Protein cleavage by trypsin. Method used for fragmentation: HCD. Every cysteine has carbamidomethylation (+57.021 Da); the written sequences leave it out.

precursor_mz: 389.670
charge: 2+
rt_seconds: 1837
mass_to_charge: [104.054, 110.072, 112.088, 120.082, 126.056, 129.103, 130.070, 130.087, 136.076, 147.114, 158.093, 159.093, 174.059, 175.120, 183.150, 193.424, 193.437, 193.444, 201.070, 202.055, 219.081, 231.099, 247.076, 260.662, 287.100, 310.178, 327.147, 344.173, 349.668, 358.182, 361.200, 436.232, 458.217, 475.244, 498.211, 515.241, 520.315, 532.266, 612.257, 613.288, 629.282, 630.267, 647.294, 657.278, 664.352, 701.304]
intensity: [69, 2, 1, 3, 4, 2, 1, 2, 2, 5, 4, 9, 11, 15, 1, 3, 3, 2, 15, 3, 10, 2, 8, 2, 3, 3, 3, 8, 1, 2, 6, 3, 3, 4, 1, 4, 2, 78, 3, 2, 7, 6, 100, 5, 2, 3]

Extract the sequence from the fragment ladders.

With a charge of 2+, the precursor at m/z 389.670 amounts to 777.325 Da as a neutral molecule.

y ladder as read from the C-terminus, with water plus a proton (19.018) as the base:
y1 175.120: +156.102 = R
y2 361.200: +186.080 = W
y3 475.244: +114.044 = N
y4 532.266: +57.022 = G
y5 647.294: +115.028 = D
Remainder from the last y ion to MH+: 131.04 = M

MDGNWR is the matched peptide, and its calculated mass is 777.323 Da.

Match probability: 99%
Fragment matches: imm. M = 104.05, imm. R-NH3 = 112.09, y1-NH3 = 158.09, imm. W = 159.09, y1 = 175.12, a2 = 219.08, b2 = 247.08, internal-DGN = 287.10, y2-NH3 = 344.17, y2 = 361.20, y3-NH3 = 458.22, y3 = 475.24, y4-NH3 = 515.24, y4 = 532.27, y5-H2O = 629.28, y5-NH3 = 630.27, y5 = 647.29